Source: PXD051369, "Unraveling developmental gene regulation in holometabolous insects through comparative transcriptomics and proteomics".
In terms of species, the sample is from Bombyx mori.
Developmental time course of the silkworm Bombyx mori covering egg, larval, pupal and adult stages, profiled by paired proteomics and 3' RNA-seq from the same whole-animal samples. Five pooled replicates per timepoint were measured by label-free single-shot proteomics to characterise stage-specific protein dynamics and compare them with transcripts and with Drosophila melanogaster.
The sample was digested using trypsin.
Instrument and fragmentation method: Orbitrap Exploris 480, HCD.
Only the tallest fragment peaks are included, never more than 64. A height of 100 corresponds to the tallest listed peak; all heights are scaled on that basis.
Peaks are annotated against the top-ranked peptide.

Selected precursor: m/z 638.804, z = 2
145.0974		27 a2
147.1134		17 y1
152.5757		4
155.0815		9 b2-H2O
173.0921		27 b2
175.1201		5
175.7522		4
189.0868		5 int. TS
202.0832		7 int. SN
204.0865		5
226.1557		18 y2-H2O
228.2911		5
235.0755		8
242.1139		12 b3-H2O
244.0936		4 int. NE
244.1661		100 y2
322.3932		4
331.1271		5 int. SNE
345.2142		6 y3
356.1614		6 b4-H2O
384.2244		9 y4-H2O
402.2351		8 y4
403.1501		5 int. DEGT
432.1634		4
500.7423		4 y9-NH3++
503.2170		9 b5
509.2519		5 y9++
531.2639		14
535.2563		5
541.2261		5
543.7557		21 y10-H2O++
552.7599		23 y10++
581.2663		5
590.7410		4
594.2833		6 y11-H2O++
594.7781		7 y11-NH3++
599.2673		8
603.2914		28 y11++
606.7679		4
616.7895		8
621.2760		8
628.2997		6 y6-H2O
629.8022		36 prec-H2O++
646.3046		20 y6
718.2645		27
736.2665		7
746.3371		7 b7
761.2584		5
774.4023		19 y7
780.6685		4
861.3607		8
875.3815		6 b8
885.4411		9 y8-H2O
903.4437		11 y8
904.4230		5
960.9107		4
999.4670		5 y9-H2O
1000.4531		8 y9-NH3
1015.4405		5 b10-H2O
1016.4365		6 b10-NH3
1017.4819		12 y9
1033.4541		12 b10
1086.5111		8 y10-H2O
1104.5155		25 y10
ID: ATSNEKDEGTPK
Conf.: firm, 99%
Intensity explained: 78%; Backbone bonds with an ion: 11 of 11; Observed mass: 1275.593 Da